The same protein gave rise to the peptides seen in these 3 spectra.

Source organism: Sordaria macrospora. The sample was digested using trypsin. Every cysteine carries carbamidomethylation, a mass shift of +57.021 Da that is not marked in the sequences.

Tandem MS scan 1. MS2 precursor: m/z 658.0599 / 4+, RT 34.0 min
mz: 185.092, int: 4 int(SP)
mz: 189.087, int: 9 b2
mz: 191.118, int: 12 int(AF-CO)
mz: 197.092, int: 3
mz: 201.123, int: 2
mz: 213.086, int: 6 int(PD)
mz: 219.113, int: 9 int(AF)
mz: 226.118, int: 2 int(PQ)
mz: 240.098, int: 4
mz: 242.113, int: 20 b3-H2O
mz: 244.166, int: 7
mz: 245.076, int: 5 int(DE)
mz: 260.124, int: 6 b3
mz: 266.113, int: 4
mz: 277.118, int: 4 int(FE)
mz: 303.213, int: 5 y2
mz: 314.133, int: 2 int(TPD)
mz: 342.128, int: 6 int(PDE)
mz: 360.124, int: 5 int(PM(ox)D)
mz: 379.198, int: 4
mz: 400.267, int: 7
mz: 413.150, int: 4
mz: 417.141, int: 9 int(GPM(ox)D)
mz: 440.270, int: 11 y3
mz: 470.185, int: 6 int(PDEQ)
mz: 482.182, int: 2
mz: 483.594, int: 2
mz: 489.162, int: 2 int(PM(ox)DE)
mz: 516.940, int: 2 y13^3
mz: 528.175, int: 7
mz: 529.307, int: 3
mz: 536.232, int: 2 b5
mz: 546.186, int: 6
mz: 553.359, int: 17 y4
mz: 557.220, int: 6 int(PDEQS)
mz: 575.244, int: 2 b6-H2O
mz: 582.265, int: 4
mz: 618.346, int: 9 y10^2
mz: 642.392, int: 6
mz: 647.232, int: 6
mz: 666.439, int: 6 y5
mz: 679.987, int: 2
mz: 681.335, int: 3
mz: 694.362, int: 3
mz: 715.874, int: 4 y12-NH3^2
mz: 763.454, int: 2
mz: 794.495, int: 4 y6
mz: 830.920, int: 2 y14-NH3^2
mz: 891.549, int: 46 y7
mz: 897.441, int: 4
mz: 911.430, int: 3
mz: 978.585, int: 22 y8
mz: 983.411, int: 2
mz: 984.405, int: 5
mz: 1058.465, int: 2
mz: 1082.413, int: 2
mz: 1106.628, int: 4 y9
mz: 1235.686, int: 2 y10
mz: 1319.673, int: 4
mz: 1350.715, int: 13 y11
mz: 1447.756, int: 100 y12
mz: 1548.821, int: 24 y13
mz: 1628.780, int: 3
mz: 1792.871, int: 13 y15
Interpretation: STAFEGPM(ox)DETPDEQSPQILHRK (0.99)

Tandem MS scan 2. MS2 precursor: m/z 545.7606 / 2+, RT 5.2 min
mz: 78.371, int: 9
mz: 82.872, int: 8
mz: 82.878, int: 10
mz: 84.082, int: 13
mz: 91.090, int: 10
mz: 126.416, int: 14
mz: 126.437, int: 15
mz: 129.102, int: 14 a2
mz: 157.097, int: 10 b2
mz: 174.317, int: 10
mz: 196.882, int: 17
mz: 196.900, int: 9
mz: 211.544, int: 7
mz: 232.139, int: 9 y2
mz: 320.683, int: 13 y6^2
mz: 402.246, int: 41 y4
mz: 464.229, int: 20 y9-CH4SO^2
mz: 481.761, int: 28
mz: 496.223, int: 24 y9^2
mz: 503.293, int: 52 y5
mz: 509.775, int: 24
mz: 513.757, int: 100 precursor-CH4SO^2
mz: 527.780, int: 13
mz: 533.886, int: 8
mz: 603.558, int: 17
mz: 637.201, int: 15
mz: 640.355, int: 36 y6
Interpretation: VGM(ox)M(ox)HTGLGR (0.99)

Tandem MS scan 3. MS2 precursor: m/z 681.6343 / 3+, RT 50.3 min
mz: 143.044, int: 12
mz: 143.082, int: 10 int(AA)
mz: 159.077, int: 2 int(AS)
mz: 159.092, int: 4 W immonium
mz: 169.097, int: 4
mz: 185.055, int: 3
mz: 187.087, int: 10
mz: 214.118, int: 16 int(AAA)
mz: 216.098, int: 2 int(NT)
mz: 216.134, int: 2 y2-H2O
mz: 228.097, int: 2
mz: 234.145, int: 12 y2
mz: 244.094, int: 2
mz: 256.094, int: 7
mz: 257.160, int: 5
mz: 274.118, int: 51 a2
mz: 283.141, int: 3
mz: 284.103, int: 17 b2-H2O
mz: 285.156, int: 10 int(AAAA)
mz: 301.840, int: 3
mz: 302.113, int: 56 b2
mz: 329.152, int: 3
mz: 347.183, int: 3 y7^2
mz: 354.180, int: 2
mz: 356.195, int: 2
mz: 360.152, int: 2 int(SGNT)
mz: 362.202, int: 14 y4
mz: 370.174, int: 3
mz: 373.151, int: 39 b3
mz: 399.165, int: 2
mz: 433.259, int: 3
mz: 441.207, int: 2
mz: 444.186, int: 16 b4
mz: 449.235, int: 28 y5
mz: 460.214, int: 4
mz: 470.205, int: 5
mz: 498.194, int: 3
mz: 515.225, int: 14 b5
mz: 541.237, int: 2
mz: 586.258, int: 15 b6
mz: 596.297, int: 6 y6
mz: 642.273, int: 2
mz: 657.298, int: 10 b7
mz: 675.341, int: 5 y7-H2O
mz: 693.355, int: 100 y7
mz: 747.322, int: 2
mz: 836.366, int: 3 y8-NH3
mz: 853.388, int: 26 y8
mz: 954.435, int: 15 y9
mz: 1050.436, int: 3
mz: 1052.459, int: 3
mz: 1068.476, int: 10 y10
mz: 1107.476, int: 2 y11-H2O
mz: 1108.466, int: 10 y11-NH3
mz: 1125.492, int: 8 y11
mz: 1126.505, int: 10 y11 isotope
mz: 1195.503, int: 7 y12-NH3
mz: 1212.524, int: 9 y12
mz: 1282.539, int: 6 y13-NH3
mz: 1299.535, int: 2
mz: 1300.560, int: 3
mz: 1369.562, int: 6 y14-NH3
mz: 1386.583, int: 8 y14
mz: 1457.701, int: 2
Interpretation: DWAAAAASSSGNTCPFSGASK (0.99)

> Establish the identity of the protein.
Globin-sensor domain-containing protein (SMACR_00294, A0A8S9A5U9).

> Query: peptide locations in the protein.
STAFEGPMDETPDEQSPQILHRK (85-107), VGMMHTGLGR (133-142), DWAAAAASSSGNTCPFSGASK (253-273).

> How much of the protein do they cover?
The covered part amounts to 54 of 305 residues (18%).